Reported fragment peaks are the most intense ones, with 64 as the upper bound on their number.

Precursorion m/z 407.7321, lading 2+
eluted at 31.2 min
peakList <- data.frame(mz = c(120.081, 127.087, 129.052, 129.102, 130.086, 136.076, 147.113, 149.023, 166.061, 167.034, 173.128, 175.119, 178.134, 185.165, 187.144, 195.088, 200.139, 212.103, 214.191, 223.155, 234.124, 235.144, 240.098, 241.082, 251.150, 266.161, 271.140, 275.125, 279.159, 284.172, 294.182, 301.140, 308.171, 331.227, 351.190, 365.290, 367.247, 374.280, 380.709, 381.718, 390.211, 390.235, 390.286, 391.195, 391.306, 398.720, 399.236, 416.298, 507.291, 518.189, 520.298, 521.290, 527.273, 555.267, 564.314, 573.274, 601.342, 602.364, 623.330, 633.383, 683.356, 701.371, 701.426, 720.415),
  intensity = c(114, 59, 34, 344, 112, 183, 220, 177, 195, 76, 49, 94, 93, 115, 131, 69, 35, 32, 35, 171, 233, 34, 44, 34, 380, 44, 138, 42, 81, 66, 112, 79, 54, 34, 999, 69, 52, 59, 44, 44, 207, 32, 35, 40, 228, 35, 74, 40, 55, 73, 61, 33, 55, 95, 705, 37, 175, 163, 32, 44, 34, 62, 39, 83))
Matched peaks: 147.113 = y1, 294.182 = y2, 507.291 = y4, 564.314 = y5, 701.371 = y6, 351.190 = y6²⁺, 251.150 = b2, 308.171 = b3, 129.102 = y1-H2O, 130.086 = y1-NH3, 390.211 = y3-H2O, 391.195 = y3-NH3, 223.155 = a2, 195.088 = internal-HG, 271.140 = internal-GVN, 120.081 = immonium F
Leading candidate: LHGVNFK (near certain)
Mods: none
Elemental formula: C38H59N11O9
Calculated monoisotopic mass: 813.4497 Da
Bonds covered: 5 of 6
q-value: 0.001
From protein: Large ribosomal subunit protein eL31 (RPL31B, A0A1D8PHF5)
Position in protein: 19-25
Protein's organism: Candida albicans
Residues whose order the peaks leave open: V4-N5

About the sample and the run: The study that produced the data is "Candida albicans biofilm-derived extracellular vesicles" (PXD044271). Biological source: Candida albicans. Sample details: strain: SC5314; material: biofilm-derived extracellular vesicles; medium: RPMI 1640 with HEPES; time: 48 h biofilm growth. Digestion: trypsin. Acquisition instrument: Q Exactive HF.